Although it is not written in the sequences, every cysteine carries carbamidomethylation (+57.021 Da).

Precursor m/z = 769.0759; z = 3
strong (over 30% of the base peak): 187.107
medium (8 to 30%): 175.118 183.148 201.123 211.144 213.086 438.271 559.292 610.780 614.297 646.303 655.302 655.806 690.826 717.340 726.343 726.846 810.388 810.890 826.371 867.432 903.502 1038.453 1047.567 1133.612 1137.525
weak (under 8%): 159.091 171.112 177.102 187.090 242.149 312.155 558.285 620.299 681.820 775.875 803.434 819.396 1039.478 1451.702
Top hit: TDLHFPDPDVTAAAVSILAALPA
Chance of being right: 90%
Precursor error: +2.5 ppm
Backbone bonds with an ion: 10 of 22
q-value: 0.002
Neutral mass: 2304.206 Da
Specificity: one end was not made by the enzyme
Stretches of unproven order: T1-F5, P6-D7, P8-D9, T11-A12, I17-L21, P22-A23
Annotated peaks: 187.107 (y2); 614.297 (b5); 826.371 (b7); 1038.453 (b9); 1137.525 (b10); 655.302 (b12^2); 690.826 (b13^2); 1451.702 (b14); 726.343 (b14^2); 775.875 (b15^2); 819.396 (b16^2); 312.155 (b3-18); 610.780 (b11-18^2); 646.303 (b12-18^2); 681.820 (b13-18^2); 717.340 (b14-18^2); 810.388 (b16-18^2); 171.112 (AV internal); 183.148 (LP-28 internal); 201.123 (VT internal); 211.144 (LP internal); 213.086 (PD internal); 242.149 (AAV internal); 655.806 (b12^2 iso1); 726.846 (b14^2 iso1); 810.890 (b16-18^2 iso1)

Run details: Taxonomy: Arabidopsis thaliana. Digestion: trypsin.